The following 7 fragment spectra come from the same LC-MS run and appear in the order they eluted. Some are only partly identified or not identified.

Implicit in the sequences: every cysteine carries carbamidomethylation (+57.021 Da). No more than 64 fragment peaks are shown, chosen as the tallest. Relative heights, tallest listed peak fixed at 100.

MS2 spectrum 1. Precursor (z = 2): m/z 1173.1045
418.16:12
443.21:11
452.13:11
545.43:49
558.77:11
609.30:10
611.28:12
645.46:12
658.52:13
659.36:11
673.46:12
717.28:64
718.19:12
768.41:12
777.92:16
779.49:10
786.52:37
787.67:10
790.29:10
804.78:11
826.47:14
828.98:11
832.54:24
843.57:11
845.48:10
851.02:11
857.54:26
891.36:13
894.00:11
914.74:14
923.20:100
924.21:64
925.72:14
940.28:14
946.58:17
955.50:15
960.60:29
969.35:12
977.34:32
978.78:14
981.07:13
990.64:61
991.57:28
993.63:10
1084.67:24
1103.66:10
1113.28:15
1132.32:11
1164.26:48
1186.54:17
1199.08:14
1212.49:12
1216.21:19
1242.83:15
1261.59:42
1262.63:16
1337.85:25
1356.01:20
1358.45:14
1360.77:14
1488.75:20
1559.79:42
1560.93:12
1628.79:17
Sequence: KVTASDAIAQVGTISAN[Deamidated]GDAEIGR
Conf.: high, 90%
Modifications: deamidation on N17
Precursor error: +3.2 ppm
Residues whose order the peaks leave open: K1-A7, G12-T13, S15-A16, G18-D19, A20-R24
Marked peaks: 545.43 y5 | 645.46 a7 | 673.46 b7 | 717.28 y7 | 718.19 y7 13C | 768.41 b8-18 | 786.52 b8 | 787.67 b8 13C | 832.54 y8 | 857.54 b9 | 990.64 y10 | 991.57 y10 13C | 1084.67 b11 | 1103.66 y11 | 1164.26 precursor-18(2+) | 1186.54 y12-18 | 1242.83 b13 | 1261.59 y13 | 1262.63 y13 13C | 1337.85 b14-18 | 1356.01 b14 | 1360.77 y14 | 1488.75 y15 | 1559.79 y16 | 1560.93 y16 13C | 1628.79 b17

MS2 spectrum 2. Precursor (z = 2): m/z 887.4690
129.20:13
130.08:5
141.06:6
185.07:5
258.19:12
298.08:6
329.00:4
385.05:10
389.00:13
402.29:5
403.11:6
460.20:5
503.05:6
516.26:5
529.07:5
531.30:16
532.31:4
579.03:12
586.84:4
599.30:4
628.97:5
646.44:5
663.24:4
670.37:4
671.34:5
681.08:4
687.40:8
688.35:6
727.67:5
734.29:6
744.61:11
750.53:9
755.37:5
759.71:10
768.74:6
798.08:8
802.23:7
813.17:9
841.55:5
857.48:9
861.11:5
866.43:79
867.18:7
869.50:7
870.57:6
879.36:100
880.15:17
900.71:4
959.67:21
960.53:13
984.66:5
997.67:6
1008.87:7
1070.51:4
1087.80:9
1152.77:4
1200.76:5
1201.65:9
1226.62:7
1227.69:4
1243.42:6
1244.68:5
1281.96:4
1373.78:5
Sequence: K[Carbamyl]DDTALKAEIDAALEK
Conf.: moderate, 65%
Other contenders: [Carbamyl]-KDDTALKAEIDAALEK, very low, 20%
Same sequence; the site is what is uncertain.
Marked peaks, assuming the first: 129.20 y1-18 | 258.19 y2-18 | 385.05 b3-17 | 402.29 b3 | 460.20 y4 | 531.30 y5 | 532.31 y5 13C | 646.44 y6 | 670.37 b6-17 | 687.40 b6 | 744.61 y14(2+) | 759.71 y7 | 802.23 y15(2+) | 869.50 b8-17 | 879.36 precursor-17(2+) | 959.67 y9 | 960.53 y9 13C | 997.67 b9-18 | 1087.80 y10 | 1200.76 y11 | 1226.62 b11-17 | 1227.69 b11-17 13C

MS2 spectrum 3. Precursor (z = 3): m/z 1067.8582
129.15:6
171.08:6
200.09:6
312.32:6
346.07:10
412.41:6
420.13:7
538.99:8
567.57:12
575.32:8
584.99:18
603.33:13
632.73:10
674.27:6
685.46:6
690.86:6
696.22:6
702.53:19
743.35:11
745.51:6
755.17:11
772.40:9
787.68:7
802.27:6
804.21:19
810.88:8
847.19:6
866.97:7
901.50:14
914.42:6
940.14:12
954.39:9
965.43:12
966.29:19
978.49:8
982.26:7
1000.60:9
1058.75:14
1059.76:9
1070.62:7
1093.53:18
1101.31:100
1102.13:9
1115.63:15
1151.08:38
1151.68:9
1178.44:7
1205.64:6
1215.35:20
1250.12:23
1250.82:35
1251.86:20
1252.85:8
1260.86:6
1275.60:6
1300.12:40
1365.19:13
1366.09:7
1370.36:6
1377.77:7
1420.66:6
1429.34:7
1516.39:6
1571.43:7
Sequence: VASSEEVAQVGTISANGDKEIGEMIAHAMQK as its M+1 isotope
Conf.: moderate, 65%
Other contenders: VASSEEVAQVGTISAN[Deamidated]GDKEIGEMIAHAMQK, very low, 15%
A deamidated peptide is hard to tell from a heavier isotope of the unmodified one.
Marked peaks, assuming the first: 129.15 y1-18 | 171.08 b2 | 575.32 a6 | 603.33 b6 | 685.46 y6 | 702.53 b7 | 743.35 y13(2+) | 745.51 a8 | 772.40 b16(2+) | 866.97 y25(3+) | 901.50 b9 | 965.43 y18(2+) | 1000.60 b10 | 1058.75 y9 | 1059.76 y9 13C | 1101.31 y21(2+) | 1115.63 y10 | 1205.64 y23-18(2+) | 1300.12 y25(2+)

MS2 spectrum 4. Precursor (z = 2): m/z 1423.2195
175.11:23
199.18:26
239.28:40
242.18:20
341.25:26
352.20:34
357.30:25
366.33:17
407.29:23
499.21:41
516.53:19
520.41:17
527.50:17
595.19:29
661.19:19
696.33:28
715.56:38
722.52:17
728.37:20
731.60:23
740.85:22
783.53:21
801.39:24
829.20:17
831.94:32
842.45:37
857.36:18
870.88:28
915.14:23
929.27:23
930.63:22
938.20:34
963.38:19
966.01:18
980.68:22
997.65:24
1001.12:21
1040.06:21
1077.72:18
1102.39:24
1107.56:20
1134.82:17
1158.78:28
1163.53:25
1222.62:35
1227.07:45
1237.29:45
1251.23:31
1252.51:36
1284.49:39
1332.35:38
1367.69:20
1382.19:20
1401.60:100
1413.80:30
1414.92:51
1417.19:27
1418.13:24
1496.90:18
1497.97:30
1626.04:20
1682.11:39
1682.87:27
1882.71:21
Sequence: THLQDATPVSLGQEFSGYAAQVALGGAR as its M+1 isotope
Conf.: high, 90%
Modifications: none
Residues whose order the peaks leave open: T1-H2, Q4-D5, A6-V9, S10-L11, G12-Q13, F15-A19, A20-A27
Marked peaks: 175.11 y1 | 239.28 b2 | 352.20 b3 | 595.19 b5 | 842.45 y9 | 963.38 b9 | 1163.53 b11 | 1367.69 y14 | 1413.80 precursor-18(2+) | 1496.90 y15 | 1682.11 y17

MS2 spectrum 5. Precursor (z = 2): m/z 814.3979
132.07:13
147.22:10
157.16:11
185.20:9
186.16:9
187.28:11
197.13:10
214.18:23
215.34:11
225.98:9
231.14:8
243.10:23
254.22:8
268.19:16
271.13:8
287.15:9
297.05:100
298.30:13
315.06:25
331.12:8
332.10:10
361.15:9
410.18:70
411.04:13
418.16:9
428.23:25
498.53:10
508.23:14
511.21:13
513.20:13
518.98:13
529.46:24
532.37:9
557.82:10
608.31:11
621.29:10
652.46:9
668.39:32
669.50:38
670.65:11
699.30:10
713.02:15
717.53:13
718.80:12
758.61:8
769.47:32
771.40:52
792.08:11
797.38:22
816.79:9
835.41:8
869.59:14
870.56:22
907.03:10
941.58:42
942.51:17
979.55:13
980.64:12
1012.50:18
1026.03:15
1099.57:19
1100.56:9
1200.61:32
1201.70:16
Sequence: [Carbamyl]-GITITSAATTCFWR
Conf.: high, 85%
Modifications: carbamylation on the N-terminus
Precursor error: -0.7 ppm
Residues whose order the peaks leave open: G1-I2, W13-R14
Marked peaks: 157.16 y1-18 | 186.16 a2 | 214.18 b2 | 287.15 a3 | 297.05 b3-18 | 315.06 b3 | 361.15 y2 | 410.18 b4-18 | 411.04 b4-18 13C | 428.23 b4 | 508.23 y3 | 511.21 b5-18 | 529.46 b5 | 668.39 y4 | 669.50 b7-18 | 670.65 b7-18 13C | 758.61 b8 | 769.47 y5 | 870.56 y6 | 941.58 y7 | 1012.50 y8 | 1099.57 y9 | 1100.56 y9 13C | 1200.61 y10 | 1201.70 y10 13C

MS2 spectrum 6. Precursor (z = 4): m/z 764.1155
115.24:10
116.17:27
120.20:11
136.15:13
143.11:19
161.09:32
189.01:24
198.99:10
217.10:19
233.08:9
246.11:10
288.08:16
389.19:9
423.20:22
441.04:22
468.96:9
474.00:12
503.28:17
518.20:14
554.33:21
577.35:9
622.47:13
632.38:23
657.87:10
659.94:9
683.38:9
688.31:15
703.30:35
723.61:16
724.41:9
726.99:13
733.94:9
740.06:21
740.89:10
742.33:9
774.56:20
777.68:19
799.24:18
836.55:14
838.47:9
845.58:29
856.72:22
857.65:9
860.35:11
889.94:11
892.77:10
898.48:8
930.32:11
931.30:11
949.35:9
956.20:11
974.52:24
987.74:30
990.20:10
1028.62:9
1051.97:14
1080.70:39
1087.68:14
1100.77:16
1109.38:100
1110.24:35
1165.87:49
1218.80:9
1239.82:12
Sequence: STN[Deamidated]GDTFLGGEDFDNRVVEYLTAEFKK
Conf.: moderate, 65%
Other contenders: STNGDTFLGGEDFDN[Deamidated]RVVEYLTAEFKK, very low, 10%
Same sequence; the site is what is uncertain.
Marked peaks, assuming the first: 120.20 imm(F) | 136.15 imm(Y) | 161.09 a2 | 577.35 b6 | 622.47 y5 | 723.61 y6 | 740.06 y19(3+) | 742.33 y12(2+) | 777.68 b15-18(2+) or y20(3+) | 799.24 y13(2+) | 836.55 y7 | 856.72 y14(2+) | 930.32 y15(2+) | 956.20 y25(3+) | 987.74 y16(2+) | 1080.70 y18(2+) or b11 | 1109.38 y19(2+) | 1165.87 y20(2+)

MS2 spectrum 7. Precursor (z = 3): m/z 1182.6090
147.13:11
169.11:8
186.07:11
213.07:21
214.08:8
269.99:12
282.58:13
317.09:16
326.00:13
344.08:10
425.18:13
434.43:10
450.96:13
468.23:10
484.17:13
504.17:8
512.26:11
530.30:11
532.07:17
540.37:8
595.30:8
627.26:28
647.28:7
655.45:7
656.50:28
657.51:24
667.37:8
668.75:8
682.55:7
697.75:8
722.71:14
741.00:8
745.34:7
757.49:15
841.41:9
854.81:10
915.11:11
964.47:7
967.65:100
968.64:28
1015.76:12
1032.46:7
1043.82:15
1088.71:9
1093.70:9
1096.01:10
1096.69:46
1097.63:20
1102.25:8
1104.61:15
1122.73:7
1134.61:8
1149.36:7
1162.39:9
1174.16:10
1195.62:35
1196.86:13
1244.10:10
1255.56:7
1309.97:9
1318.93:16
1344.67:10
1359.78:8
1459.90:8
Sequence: IVLVNSNPATIMTDPDM[Oxidation]ADATYVEPITPEIVAK as its M+1 isotope
Conf.: high, 85%
Modifications: oxidation on M17
Residues whose order the peaks leave open: I1-V2, N5-A9, T10-I11, M12-T13, D14-D16, A18-A20, T21-Y22, P25-I26, P28-I30, V31-A32
Marked peaks: 147.13 y1 | 213.07 b2 | 317.09 y3 | 326.00 b3 | 425.18 b4 | 484.17 y9(2+) | 656.50 y6 | 757.49 y7 | 841.41 b16(2+) | 915.11 b17(2+) | 967.65 y9 | 968.64 y9 13C | 1043.82 b20(2+) | 1096.01 y20(2+) | 1096.69 y10 | 1097.63 y10 13C | 1104.61 b11-18 | 1122.73 b11 | 1195.62 y11 | 1318.93 y24(2+) | 1459.90 y13 or y27(2+)

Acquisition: The biological source of the sample is Methylorubrum extorquens PA1. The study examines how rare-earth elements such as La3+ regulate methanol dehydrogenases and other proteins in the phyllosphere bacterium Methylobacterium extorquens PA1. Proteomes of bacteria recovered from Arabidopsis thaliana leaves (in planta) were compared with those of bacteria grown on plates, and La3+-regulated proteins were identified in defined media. Recorded for this sample: strain: PA1; material: bacterial cells. Digestion of the proteins employed trypsin. Setup: Orbitrap Fusion, HCD. Fragment masses are of low resolution, good to about 0.5 m/z.